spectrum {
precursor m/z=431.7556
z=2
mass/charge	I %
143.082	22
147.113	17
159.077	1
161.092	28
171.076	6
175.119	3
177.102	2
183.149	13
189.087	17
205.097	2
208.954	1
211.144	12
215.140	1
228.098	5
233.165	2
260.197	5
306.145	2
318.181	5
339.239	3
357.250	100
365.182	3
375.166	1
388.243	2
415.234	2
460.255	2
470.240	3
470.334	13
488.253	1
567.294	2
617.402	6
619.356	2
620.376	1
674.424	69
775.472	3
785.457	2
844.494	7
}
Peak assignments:
147.113  y1+
159.077  int. TG
161.092  a2+
171.076  b2-H2O+
177.102  int. GF-CO
183.149  int. IP-CO
189.087  b2+
205.097  int. GF
211.144  int. IP
228.098  b3-H2O+
260.197  y2+
306.145  int. TGF
318.181  int. GFI
339.239  y3-H2O+
357.250  y3+
375.166  b4-H2O+
388.243  y7++
415.234  int. GFIP
470.334  y4+
488.253  b5-H2O+
617.402  y5+
674.424  y6+
775.472  y7+
Possible identities:
1) STGFIPIK 0.99
Modifications: none
Explained intensity: 86%
Cleavages seen: 7 of 7
Protein: Microtubule-associated protein 1B (Map1b, P14873)
Position in protein: 1457-1464
Protein's organism: Mus musculus
Measured neutral mass: 861.497 Da

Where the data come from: organism=Mus musculus. Experimental condition: material: RNA pull-down eluate from differentiated neuronal cell lysate; extract: desthiobiotinylated RNA affinity purification. enzyme=trypsin. The peptides were measured on Q Exactive HF. Charge deconvolution was applied to those fragments whose charge was readable.